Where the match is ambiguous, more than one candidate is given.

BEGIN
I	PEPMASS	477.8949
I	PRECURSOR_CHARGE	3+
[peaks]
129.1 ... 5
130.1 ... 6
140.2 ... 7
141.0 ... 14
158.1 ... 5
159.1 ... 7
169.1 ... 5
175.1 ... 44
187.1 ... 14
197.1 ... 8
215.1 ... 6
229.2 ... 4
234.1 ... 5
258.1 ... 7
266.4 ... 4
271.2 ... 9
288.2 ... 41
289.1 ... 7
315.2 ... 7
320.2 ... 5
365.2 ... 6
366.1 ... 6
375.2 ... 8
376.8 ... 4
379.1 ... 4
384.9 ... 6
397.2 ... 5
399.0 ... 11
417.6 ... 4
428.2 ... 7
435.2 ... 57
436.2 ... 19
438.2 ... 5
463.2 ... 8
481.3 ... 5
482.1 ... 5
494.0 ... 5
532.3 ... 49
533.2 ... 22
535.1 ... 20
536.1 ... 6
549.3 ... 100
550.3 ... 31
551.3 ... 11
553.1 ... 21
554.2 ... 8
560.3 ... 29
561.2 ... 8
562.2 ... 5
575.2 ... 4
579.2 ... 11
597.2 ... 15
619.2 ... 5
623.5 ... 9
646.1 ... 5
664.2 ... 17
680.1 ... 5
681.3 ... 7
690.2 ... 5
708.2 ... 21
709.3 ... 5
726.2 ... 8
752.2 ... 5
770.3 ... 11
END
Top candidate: no reliable match
Neutral mass: 1430.663 Da

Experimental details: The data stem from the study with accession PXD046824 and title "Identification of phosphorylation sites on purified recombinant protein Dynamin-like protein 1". The sample comes from Homo sapiens. Sample conditions: material: purified recombinant Drp1 protein; extract: in-gel trypsin digest. MS/MS acquired on Orbitrap Fusion. Fragment tolerance: 0.5 m/z.